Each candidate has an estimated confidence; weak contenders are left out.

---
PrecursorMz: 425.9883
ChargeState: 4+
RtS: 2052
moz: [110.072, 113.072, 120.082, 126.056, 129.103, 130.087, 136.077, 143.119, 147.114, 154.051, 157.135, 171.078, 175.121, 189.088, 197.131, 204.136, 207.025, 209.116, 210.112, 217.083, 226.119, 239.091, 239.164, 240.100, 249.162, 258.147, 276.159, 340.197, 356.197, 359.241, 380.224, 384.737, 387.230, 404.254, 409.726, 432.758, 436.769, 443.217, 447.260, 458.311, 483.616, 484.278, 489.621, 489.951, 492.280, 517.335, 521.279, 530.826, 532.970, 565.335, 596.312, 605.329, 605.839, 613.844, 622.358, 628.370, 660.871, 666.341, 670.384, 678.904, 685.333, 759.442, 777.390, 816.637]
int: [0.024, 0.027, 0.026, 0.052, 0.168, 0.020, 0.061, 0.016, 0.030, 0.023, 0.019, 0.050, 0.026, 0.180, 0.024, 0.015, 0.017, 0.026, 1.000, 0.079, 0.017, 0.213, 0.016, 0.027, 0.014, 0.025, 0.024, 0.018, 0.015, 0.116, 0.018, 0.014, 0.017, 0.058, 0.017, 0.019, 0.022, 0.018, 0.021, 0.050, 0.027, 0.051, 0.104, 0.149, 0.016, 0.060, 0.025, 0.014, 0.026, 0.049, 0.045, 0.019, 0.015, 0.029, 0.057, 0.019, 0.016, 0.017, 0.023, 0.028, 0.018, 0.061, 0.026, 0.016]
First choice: SEQLNKEINQLKEK (prob. 0.99)
Modifications: none | Cleavages seen: 10 of 13 | From protein: Guanylate-binding protein 4 (GBP4, Q96PP9) | Position in protein: 583-596
Explained peaks: 129.103 (y1-H2O), 130.087 (y1-NH3), 147.114 (y1), 189.088 (a2), 217.083 (b2), 258.147 (y2-H2O), 276.159 (y2), 356.197 (internal QLN), 380.224 (y6 2+), 387.230 (y3-NH3), 404.254 (y3), 436.769 (y7 2+), 492.280 (y8-H2O 2+), 517.335 (y4), 565.335 (y9 2+), 613.844 (y10-NH3 2+), 622.358 (y10 2+), 628.370 (y5-NH3), 670.384 (y11-NH3 2+), 678.904 (y11 2+), 759.442 (y6)

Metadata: Origin (species): Homo sapiens. Protein cleavage by trypsin. Spectra were acquired by HCD fragmentation.